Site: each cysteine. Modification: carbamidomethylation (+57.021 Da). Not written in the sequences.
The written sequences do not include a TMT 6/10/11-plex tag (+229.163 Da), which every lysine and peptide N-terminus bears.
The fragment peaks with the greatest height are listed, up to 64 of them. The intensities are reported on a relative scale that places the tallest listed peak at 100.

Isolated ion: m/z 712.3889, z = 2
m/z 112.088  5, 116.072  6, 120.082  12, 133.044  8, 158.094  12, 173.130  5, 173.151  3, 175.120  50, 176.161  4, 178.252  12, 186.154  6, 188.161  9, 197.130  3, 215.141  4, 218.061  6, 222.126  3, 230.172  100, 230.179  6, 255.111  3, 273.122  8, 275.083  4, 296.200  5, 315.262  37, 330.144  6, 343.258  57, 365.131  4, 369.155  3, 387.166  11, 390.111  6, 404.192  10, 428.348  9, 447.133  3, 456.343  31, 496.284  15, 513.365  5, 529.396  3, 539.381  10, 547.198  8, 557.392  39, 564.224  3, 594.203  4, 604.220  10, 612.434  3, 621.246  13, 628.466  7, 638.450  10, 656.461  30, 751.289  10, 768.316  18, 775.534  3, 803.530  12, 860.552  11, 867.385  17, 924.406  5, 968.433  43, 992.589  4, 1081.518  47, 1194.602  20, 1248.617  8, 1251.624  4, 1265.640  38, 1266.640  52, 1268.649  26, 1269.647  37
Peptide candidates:
1. LITVFGCGGDR | 0.99
Modified residues: only the fixed ones; Species: Desulfitobacterium hafniense
Labelled peaks:
immonium R-NH3: 112.088
immonium F: 120.082
immonium C(cam): 133.044
y1-NH3: 158.094
y1: 175.120
internal IT-H2O: 197.130
internal IT: 215.141
internal GC: 218.061
whole tag: 230.172
y2-NH3: 273.122
internal GCG: 275.083
a1: 315.262
y3-NH3: 330.144
b1: 343.258
internal FGC: 365.131
y4-NH3: 387.166
internal CGGD: 390.111
y4: 404.192
a2: 428.348
b2: 456.343
a3: 529.396
b3-H2O: 539.381
y5-NH3: 547.198
b3: 557.392
y5: 564.224
y6-NH3: 604.220
y6: 621.246
a4: 628.466
b4-H2O: 638.450
b4: 656.461
y7-NH3: 751.289
y7: 768.316
a5: 775.534
b5: 803.530
b6: 860.552
y8: 867.385
y9: 968.433
y10: 1081.518

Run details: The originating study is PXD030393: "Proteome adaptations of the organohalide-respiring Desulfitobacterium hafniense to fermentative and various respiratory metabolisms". Source organism: Desulfitobacterium hafniense DCB-2. Sample details: strain: DCB-2; material: cells; extract: OFF-Gel peptide fraction; fraction: 07. Protein cleavage by trypsin. Fragmentation was carried out by HCD, with Orbitrap Fusion Lumos as the instrument.